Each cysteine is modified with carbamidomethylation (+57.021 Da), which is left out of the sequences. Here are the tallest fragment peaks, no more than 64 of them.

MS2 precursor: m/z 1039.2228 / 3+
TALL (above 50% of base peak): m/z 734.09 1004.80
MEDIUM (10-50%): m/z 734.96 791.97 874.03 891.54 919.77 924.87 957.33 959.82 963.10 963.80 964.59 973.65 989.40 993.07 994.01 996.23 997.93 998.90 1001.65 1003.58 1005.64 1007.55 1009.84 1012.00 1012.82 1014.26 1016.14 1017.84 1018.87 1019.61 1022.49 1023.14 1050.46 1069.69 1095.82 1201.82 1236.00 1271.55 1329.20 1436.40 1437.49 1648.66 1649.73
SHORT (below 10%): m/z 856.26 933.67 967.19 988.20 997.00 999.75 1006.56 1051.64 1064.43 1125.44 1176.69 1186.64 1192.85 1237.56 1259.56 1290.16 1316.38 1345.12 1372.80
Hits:
1. LDPTFASATLLFQKDPPANVQLFQEVPK selected as M+1 (prob. 0.45)
2. LDPTFASATLLFQKDPPADVQLFQEVPK (prob. 0.25)
Another sequence also explains some of the peaks.
Fragment ions for the first candidate: 734.09 y13^2+; 919.77 y16^2+; 963.10 y26^3+; 993.07 y17^2+; 1064.43 b20^2+; 1201.82 y10; 1236.00 y22^2+; 1271.55 y23^2+; 1345.12 y24^2+; 1436.40 b26^2+

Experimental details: The digest was prepared with trypsin. Peptides were fragmented with CID. Fragment masses are of low resolution, good to about 0.5 m/z.